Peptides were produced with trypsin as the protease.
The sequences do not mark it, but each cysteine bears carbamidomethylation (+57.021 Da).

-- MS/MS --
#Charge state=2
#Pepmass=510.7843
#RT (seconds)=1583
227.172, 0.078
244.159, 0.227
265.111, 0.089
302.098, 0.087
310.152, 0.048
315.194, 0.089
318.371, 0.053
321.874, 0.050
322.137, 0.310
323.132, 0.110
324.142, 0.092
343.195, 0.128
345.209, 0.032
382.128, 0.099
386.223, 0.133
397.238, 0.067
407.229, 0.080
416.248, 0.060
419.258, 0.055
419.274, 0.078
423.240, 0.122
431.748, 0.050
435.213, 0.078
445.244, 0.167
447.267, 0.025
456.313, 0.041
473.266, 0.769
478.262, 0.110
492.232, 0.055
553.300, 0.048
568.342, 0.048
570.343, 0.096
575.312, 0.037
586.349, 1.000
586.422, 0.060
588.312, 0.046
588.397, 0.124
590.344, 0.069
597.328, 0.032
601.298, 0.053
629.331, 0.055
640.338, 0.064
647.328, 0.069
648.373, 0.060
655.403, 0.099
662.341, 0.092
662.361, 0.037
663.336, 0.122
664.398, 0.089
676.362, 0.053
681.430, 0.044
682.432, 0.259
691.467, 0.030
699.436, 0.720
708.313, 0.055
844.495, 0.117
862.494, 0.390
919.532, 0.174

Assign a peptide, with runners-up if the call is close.
TGYLLGATPK
ID confidence: 99%

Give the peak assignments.
227.172 → LL internal
244.159 → y2
322.137 → b3
343.195 → LGAT internal
345.209 → y3
416.248 → y4
423.240 → y8-NH3 2+
431.748 → y8 2+
435.213 → b4
473.266 → y5
568.342 → y6-H2O
586.349 → y6
676.362 → b7
681.430 → y7-H2O
699.436 → y7
844.495 → y8-H2O
862.494 → y8
919.532 → y9

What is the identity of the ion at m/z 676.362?
What appears at m/z 676.362 is b7, namely the first 7 residues (TGYLLGA), charge 1+.

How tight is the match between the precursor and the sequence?
From the calculated m/z, 510.7898, an error of -10.9 ppm follows.

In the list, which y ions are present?
y2, y3, y4, y5, y6, y7, y8 and y9.